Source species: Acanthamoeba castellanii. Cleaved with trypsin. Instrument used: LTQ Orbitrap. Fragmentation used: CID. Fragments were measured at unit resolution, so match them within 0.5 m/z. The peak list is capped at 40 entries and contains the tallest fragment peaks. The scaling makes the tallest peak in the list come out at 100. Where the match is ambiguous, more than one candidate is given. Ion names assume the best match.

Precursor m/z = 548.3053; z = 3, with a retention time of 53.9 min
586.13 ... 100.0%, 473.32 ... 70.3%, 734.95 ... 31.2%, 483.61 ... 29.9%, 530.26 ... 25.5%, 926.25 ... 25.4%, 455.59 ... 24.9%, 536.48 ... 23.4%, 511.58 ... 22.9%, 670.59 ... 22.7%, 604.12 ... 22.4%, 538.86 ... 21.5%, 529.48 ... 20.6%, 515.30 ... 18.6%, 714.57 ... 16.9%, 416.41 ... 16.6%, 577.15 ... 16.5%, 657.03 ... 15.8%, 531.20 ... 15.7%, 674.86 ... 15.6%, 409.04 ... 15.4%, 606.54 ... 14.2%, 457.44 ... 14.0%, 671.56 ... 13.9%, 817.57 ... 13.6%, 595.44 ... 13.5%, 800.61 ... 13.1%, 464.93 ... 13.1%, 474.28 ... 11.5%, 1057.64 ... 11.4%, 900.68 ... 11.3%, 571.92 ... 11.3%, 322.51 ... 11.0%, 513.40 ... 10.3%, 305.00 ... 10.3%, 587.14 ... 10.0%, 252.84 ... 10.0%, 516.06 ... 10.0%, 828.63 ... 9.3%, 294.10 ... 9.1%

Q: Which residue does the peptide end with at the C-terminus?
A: R, that is, arginine.

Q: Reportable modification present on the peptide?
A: Nope.

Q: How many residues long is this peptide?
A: Length: 14 residues.

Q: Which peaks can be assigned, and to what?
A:
416.41 y3
473.32 y4
409.04 y7^2
714.57 b6
464.93 b8^2
1057.64 b9
529.48 b9^2
586.13 b10^2
734.95 b13^2
474.28 y4 iso1

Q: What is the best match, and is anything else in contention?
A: EKVDEILTELGIQR - secure, 99%

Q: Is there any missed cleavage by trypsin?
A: The enzyme failed to cut after K2, giving a count of 1.